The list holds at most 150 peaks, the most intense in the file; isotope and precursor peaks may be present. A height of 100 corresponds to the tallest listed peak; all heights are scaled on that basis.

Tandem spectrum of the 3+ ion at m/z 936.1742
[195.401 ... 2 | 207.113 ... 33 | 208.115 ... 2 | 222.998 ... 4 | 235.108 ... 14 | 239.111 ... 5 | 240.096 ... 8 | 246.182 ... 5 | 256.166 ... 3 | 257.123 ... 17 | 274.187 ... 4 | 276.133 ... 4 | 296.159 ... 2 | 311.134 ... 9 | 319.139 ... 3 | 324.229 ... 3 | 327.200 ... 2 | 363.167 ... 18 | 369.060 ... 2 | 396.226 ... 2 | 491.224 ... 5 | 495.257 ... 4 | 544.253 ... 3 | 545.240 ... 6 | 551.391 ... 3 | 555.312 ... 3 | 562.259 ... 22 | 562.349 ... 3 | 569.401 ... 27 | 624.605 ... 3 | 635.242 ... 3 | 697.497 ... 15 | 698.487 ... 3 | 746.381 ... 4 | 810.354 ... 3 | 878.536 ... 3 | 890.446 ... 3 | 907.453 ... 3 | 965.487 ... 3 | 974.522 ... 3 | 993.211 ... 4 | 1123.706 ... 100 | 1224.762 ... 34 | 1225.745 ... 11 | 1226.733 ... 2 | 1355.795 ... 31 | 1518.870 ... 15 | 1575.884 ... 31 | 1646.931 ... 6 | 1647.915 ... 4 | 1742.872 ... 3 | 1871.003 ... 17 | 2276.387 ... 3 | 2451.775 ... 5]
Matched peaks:
246.182,y2+ +VK
569.401,y5+ +PLL
697.497,y6+ +K
1123.706,y10+
562.349,y10++
1224.762,y11+ +T
1355.795,y12+ +M
1518.870,y13+ +Y
1575.884,y14+ +G
1646.931,y15+ +A
974.522,y18++ +ATE
235.108,b2+ +SF
363.167,b3+ +Q
491.224,b4+ +Q
562.259,b5+ +A
746.381,b7+ +LA
544.253,b5-H2O+
545.240,b5-NH3+
207.113,a2+
256.166,int ALA
257.123,int QQ
276.133,int FQ
324.229,int PLL
555.312,int PETVK
208.115,a2+ isotope
Putative IDs:
1. SFQQALALATEAGYMTPETVKPLLVK, almost certain
Modified residues: none | Precursor error: +0.8 ppm | Share of listed intensity explained: 77% | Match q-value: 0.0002 | Order taken from the database: S1-F2, L6-A7, A9-E11, P17-V20, P22-L24, V25-K26

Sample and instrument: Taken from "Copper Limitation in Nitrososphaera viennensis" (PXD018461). The sample analysed here came from Nitrososphaera viennensis EN76. Recorded for this sample: strain: EN76; material: cells; treatment: copper limitation (TETA chelator); time: 13 days; extract: TRIzol protein extract. Digestion enzyme: trypsin. Spectra were acquired on Q Exactive Plus. These are deconvoluted peaks, so an ion of higher charge, the precursor included, can appear at its 1+ m/z.